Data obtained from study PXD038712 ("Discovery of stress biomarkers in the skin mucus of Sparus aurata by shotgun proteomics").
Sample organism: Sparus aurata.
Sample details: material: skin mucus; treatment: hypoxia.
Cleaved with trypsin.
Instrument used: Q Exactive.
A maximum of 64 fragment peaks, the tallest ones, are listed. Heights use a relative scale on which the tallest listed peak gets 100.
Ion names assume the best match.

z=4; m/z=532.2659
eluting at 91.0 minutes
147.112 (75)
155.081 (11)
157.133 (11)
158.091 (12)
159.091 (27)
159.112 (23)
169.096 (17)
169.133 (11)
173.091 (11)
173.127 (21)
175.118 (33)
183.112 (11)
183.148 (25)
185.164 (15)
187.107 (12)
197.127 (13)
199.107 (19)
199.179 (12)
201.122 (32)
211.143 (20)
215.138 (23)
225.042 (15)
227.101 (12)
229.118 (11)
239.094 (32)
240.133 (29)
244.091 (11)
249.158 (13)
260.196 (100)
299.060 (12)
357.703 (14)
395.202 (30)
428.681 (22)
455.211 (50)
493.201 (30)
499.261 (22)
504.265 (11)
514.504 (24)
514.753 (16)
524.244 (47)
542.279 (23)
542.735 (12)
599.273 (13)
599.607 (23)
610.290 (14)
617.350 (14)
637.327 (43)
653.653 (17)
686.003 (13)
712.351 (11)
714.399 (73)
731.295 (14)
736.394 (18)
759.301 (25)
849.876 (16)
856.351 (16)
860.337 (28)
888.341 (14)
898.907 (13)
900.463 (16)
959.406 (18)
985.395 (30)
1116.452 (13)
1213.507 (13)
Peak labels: 147.11 [y1] | 159.09 [immonium W] | 169.10 [b2] | 260.20 [y2] | 357.70 [y6 2+] | 455.21 [internal PLED] | 504.27 [y4] | 514.50 [y17 4+] | 514.75 [y17 4+ isotope] | 617.35 [y5] | 714.40 [y6]
Proposed sequence: APEGRDWDEVEKPLEDLK (0.90)
Molecular formula: C93H144N24O33; Intensity explained: 29%; Backbone bonds with an ion: 7 of 17; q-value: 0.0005; Taxon: Sparus aurata; Neutral mass: 2125.034 Da; Stretches of unproven order: E3-K12, E15-D16